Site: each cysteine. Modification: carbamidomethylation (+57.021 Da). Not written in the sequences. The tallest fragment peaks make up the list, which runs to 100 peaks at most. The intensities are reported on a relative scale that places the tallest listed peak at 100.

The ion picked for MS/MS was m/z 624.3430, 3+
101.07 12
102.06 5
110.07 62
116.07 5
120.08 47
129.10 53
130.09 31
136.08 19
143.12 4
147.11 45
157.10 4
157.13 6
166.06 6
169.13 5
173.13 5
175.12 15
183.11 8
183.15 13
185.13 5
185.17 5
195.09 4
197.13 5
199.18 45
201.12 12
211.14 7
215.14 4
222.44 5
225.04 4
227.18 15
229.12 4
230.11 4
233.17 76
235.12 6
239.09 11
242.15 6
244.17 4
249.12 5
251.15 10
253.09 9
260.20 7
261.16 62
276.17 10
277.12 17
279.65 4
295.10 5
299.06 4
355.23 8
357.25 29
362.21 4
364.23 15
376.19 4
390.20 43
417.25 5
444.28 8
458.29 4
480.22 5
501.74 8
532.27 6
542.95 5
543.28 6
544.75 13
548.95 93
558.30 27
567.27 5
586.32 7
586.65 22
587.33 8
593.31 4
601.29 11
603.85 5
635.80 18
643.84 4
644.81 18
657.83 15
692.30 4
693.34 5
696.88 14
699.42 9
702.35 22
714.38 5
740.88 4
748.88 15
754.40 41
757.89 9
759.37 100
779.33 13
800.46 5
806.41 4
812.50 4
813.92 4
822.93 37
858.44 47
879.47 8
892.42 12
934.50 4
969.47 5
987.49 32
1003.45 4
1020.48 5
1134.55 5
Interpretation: ILHDADRIHNELSPLK, probability 0.99
Modifications: none; Formula: C82H135N25O25; Monoisotopic mass: 1870.0061 Da; Intensity explained: 39%; Protein: Phosphatidylinositol 4-kinase alpha (PI4KA, P42356); Species: Homo sapiens; Residues whose order the peaks leave open: A5-D6, R7-H9
Ions assigned:
- y1, 147.11
- y2, 260.20
- y3, 357.25
- y4, 444.28
- y7, 800.46
- y10^2+, 603.85
- y12^2+, 696.88
- y13^2+, 754.40
- y14^2+, 822.93
- y14^3+, 548.95
- y15^2+, 879.47
- y15^3+, 586.65
- b2, 227.18
- b3, 364.23
- b10^2+, 593.31
- b11^2+, 657.83
- b12^2+, 714.38
- b13^2+, 757.89
- b14^2+, 806.41
- y1-18, 129.10
- y1-17, 130.09
- y14-18^2+, 813.92
- b13-18^2+, 748.88
- a2, 199.18
- E immonium, 102.06
- H immonium, 110.07

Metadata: Organism(s): Homo sapiens. Sample details: material: bladder tissue; method: LC-MS/MS, Q Exactive HF. The digesting enzyme was trypsin. Fragmentation was carried out by HCD.